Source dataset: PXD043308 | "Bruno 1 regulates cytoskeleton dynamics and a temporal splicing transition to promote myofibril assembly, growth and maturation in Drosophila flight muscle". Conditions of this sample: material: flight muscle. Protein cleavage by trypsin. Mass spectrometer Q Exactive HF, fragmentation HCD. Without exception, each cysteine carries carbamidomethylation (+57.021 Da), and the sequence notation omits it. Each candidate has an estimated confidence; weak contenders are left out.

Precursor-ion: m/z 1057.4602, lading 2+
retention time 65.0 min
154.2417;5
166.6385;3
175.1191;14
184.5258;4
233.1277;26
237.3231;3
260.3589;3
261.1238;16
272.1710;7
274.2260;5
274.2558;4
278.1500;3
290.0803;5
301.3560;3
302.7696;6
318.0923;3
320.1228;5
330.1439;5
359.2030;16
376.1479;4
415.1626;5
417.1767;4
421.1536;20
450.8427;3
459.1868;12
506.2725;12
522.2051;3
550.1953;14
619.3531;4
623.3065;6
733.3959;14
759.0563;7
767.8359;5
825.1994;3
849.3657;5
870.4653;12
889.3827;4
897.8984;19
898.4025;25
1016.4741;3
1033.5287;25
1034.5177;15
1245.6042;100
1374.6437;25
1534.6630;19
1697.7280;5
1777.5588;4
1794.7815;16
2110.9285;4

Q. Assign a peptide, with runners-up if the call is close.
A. DGFPYCEPDYHNLFSPR (near certain)

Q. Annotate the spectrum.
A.
175.1191 y1+
272.1710 y2+
359.2030 y3+
506.2725 y4+
619.3531 y5+
733.3959 y6+
870.4653 y7+
1033.5287 y8+
1245.6042 y10+
623.3065 y10++
1374.6437 y11+
1534.6630 y12+
767.8359 y12++
1697.7280 y13+
849.3657 y13++
1794.7815 y14+
897.8984 y14++
320.1228 b3+
417.1767 b4+
889.3827 y14-NH3++
233.1277 int. PY-CO
261.1238 int. PY
290.0803 int. CE
376.1479 int. PDY
421.1536 int. PYC
550.1953 int. PYCE
898.4025 y14++ iso1

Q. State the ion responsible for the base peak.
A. The ion observed at m/z 1245.6042 is y10+. It represents the last 10 residues (PDYHNLFSPR), charge 1+.

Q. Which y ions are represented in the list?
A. y1, y2, y3, y4, y5, y6, y7, y8, y10, y11, y12, y13 and y14.